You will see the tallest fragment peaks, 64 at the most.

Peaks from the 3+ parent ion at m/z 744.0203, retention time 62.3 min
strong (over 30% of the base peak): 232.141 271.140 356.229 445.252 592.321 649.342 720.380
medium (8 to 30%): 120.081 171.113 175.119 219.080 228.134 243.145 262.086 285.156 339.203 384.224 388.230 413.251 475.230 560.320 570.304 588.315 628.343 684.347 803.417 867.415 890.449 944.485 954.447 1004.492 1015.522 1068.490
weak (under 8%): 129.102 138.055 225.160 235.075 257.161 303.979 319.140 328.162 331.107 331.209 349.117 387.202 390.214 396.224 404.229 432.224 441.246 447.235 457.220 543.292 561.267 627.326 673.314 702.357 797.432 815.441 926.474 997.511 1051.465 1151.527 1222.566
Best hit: IGGGVGFGGLEAM[Oxidation]NSM[Oxidation]AGFGGVGR
Conf.: 99%
PTMs: oxidation on M13 and oxidation on M16
Chemical formula: C94H148N28O31S2
Theoretical neutral mass: 2229.0307 Da
Mass error: +3.8 ppm
Explained intensity: 86%
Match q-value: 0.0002
Residues the ladder does not order: I1-G2
Fragment matches: y1 (175.119), y2 (232.141), y3 (331.209), y4 (388.230), y5 (445.252), y6 (592.321), y7 (649.342), y8 (720.380), y9 (867.415), y10 (954.447), y11 (1068.490), b2 (171.113), b3 (228.134), b4 (285.156), b5 (384.224), b6 (441.246), b7 (588.315), b9 (702.357), b10 (815.441), b11 (944.485), b12 (1015.522), y9-CH4SO (803.417), y10-CH4SO (890.449), y11-CH4SO (1004.492), y11-NH3 (1051.465), y12-CH4SO (1151.527), y13-CH4SO (1222.566), b7-H2O (570.304), b8-H2O (627.326), b9-H2O (684.347), b10-H2O (797.432), b11-H2O (926.474), b12-H2O (997.511), a4 (257.161), a5 (356.229), a6 (413.251), a7 (560.320), AM[Oxidation] internal (219.080), SM[Oxidation] internal (235.075), M[Oxidation]N internal (262.086), GGGV internal (271.140), GFGG internal (319.140), M[Oxidation]NS-H2O internal (331.107), M[Oxidation]NS internal (349.117), immonium F (120.081)

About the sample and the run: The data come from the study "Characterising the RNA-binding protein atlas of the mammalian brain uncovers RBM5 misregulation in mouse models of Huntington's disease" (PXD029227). The sample originates from Mus musculus. Experimental condition: material: brain hemisphere dissociated cells; genotype: wild type (R6/2 littermate); treatment: UV cross-linked (254 nm); extract: oligo(dT) pull-down of RNA-bound peptides; method: Q Exactive HF, C18 nanoLC, DDA. For digestion, trypsin was used. The spectra were recorded with HCD fragmentation.